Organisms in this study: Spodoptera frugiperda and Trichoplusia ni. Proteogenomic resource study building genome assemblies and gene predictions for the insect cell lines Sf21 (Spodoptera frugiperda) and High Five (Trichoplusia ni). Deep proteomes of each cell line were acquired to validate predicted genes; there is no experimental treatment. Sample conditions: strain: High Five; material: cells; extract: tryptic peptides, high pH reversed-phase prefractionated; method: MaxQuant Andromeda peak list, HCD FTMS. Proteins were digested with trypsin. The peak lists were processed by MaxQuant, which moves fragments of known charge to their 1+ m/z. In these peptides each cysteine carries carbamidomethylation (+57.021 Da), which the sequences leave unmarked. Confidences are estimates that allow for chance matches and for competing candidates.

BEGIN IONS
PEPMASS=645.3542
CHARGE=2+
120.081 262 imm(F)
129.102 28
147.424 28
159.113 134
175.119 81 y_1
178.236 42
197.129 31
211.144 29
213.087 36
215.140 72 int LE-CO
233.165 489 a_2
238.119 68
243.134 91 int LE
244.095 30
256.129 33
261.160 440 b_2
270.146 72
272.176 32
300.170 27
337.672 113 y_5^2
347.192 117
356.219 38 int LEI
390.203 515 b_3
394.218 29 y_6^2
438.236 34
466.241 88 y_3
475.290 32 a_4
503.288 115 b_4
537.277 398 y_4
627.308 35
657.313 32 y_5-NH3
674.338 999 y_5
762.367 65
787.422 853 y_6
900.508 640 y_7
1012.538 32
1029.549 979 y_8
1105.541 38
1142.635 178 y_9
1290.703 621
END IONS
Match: FLEILHAYQR 99%
Mods: none
Chemical formula: C61H92N16O15
Monoisotopic mass: 1288.6928 Da
Mass error: +0.8 ppm
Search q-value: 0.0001
Observed mass: 1288.694 Da
Order not shown by the fragments: Y8-Q9